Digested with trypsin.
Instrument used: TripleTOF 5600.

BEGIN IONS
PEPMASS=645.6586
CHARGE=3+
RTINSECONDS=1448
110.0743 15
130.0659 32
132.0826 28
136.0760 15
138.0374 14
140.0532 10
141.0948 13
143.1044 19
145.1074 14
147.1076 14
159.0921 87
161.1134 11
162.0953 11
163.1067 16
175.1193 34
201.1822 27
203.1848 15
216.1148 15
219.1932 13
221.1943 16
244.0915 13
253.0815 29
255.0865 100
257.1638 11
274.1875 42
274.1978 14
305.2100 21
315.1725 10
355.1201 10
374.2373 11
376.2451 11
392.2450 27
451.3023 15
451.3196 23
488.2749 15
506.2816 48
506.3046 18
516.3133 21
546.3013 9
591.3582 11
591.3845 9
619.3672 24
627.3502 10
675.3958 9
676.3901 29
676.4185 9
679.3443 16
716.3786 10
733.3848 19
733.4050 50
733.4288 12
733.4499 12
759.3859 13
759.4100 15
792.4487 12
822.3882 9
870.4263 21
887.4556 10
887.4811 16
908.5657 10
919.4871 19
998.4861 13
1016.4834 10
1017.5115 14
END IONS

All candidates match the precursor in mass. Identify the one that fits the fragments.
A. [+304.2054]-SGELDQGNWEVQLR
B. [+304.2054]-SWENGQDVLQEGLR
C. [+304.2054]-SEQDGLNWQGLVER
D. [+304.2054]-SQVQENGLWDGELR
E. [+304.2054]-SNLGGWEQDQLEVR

Answer E: [+304.2054]-SNLGGWEQDQLEVR. Ion types: b and y; matched: 3 for A, 3 for B, 4 for C, 3 for D and 12 for E.

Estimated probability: 99%
Ion assignments: {"159.0921": "imm. W", "175.1193": "y1", "244.0915": "internal QD", "257.1638": "y2-NH3", "274.1875": "y2", "305.2100": "whole tag", "392.2450": "b1", "488.2749": "b2-H2O", "506.2816": "b2", "516.3133": "y4", "591.3845": "a3", "619.3672": "b3", "627.3502": "y5-NH3", "676.3901": "b4", "716.3786": "b5-NH3", "733.4050": "b5", "759.4100": "y6", "870.4263": "y7-NH3", "887.4556": "y7", "919.4871": "b6", "998.4861": "y8-H2O", "1016.4834": "y8"}